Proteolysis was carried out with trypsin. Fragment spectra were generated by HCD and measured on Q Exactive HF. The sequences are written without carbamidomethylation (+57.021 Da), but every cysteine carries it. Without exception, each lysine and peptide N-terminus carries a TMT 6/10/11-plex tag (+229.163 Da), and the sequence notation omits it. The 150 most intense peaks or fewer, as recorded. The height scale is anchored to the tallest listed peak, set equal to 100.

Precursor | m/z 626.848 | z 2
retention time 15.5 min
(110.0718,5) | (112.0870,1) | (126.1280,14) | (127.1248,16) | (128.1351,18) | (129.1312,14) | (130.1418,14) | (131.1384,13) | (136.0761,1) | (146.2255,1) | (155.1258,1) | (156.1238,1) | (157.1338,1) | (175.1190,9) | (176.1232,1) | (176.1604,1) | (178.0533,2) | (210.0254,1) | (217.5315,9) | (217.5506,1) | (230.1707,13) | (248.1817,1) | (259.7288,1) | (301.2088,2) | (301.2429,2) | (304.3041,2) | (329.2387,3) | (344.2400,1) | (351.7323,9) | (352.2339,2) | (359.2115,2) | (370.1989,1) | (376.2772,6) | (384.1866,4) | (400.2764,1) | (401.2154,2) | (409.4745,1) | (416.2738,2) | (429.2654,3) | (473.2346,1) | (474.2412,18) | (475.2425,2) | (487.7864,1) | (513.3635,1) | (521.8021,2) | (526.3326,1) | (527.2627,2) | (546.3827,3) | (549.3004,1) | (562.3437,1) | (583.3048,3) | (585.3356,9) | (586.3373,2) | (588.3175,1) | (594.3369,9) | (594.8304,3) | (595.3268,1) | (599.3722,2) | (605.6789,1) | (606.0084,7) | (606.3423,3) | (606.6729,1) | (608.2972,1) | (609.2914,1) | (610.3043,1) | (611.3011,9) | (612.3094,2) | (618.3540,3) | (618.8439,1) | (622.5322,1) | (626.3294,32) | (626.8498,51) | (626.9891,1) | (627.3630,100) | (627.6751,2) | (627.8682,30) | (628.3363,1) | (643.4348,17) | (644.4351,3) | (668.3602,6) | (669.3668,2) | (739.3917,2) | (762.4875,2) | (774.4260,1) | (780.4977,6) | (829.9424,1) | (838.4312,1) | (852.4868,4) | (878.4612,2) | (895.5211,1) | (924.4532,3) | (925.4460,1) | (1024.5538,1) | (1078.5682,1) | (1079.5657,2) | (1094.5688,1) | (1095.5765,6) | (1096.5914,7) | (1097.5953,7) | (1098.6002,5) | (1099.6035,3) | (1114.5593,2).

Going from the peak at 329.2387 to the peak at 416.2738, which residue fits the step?
Gap: 87.0351 | Match: serine (S) | Residue mass: 87.0320

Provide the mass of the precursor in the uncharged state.
1251.681 Da, which is the difference m/z − 1.00728 multiplied by 2.

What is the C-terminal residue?
Arginine, symbol R.

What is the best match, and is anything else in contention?
VSHDALPER
Confidence: strong

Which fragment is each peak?
| m/z | ion |
|---|---|
| 110.0718 | immonium H |
| 112.0870 | immonium R-NH3 |
| 126.1280 | tag reporter |
| 127.1248 | tag reporter |
| 128.1351 | tag reporter |
| 129.1312 | tag reporter |
| 130.1418 | tag reporter |
| 131.1384 | tag reporter |
| 175.1190 | y1 |
| 176.1232 | y1 M+1 |
| 230.1707 | whole tag |
| 301.2429 | a1 |
| 329.2387 | b1 |
| 370.1989 | b5++ |
| 384.1866 | y3-NH3 |
| 401.2154 | y3 |
| 416.2738 | b2 |
| 585.3356 | y5 |
| 586.3373 | y5 M+1 |
| 626.8498 | p++ |
| 668.3602 | b4 |
| 669.3668 | b4 M+1 |
| 739.3917 | b5 |
| 852.4868 | b6 |
| 924.4532 | y8 |
| 1078.5682 | b8 |
Looks chimeric with: EDHPGIK (2+), giving y1 376.2772, b2 474.2412, y3 546.3827, b3 611.3011, y4 643.4348, y5 780.4977, b6 878.4612, y6 895.5211